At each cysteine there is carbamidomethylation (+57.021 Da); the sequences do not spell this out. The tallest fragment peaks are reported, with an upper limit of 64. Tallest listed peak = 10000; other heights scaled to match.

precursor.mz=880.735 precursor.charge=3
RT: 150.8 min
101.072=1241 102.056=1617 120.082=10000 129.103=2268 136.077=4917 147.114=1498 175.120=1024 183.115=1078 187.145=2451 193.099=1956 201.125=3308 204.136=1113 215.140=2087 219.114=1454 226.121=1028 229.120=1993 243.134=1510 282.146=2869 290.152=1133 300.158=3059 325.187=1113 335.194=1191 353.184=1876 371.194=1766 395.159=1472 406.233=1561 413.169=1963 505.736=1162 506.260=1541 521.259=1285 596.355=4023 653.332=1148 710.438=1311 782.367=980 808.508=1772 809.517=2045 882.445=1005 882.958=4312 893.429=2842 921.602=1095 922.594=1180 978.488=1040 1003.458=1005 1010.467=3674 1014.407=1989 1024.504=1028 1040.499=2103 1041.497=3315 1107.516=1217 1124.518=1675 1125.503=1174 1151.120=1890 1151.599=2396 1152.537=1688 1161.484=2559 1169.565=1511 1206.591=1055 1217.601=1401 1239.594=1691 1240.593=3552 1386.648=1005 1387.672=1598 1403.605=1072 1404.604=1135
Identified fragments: 147.114 (y1); 204.136 (y2); 506.260 (y6); 653.332 (y7); 782.367 (y8); 1010.467 (y10); 505.736 (y10(2+)); 1124.518 (y11); 1014.407 (b8); 1161.484 (b9); 1403.605 (b11); 129.103 (y1-18); 325.187 (int. INP); 102.056 (immonium E); 120.082 (immonium F); 136.077 (immonium Y); 1404.604 (b11 M+1)
Peptide: KEEDYDSFFLEINPMEFGSSAGK 90%
PTMs: none; Chemical formula: C118H170N26O41S; Theoretical neutral mass: 2639.1737 Da; Bonds covered: 10 of 22; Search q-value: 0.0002; Protein match: AAA family ATPase (GCN20, Q5ABB0); Location: 172-194; Neutral mass: 2639.183 Da

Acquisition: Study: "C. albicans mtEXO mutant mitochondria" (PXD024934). The biological material was derived from Candida albicans. The sample: material: isolated mitochondria; extract: FASP trypsin digest. The peptides result from digestion with trypsin. The spectra come from LTQ Orbitrap Elite, and fragmentation was by HCD.